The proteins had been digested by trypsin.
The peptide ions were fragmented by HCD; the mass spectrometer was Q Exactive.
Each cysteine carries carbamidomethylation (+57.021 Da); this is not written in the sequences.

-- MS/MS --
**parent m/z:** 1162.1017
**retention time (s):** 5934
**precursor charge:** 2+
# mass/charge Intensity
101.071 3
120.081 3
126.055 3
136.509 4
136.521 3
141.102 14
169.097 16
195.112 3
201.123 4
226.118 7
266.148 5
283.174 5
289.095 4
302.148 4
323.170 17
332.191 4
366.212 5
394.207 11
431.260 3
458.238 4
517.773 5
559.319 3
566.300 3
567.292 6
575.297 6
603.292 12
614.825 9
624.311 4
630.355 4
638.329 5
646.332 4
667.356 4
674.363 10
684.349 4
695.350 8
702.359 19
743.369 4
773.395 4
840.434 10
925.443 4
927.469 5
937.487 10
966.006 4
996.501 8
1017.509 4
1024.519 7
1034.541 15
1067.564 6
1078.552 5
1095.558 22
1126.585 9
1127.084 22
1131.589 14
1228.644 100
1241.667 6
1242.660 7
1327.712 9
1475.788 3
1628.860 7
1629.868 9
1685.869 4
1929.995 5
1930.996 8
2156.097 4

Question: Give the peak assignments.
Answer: 646.33 -> y6; 840.43 -> y8 +PP; 937.49 -> y9 +P; 1034.54 -> y10 +P; 1131.59 -> y11 +P; 566.30 -> y11++; 1228.64 -> y12 +P; 614.83 -> y12++; 1327.71 -> y13 +V; 1628.86 -> y16 +PGF; 1685.87 -> y17 +G; 1930.00 -> y19 +PF; 1126.59 -> y22++ +PPQ; 169.10 -> b2 +AP; 266.15 -> b3 +P; 394.21 -> b4 +Q; 638.33 -> b6 +PF; 695.35 -> b7 +G; 996.50 -> b10 +PGF; 1095.56 -> b11 +V; 1017.51 -> y10-NH3; 141.10 -> a2; 366.21 -> a4; 667.36 -> a7; 1067.56 -> a11; 195.11 -> int. PP; 226.12 -> int. PQ; 302.15 -> int. PFG; 323.17 -> int. PPQ; 567.29 -> int. PPQPF; 603.29 -> int. PFGPGF; 624.31 -> int. PPQPFG; 101.07 -> Imm-Q; 120.08 -> Imm-F; 1127.08 -> y22++ isotope; 1629.87 -> y16 isotope; 1931.00 -> y19 isotope

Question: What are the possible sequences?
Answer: APPQPFGPGFVPPPPPPPYGPGR
ID confidence: near certain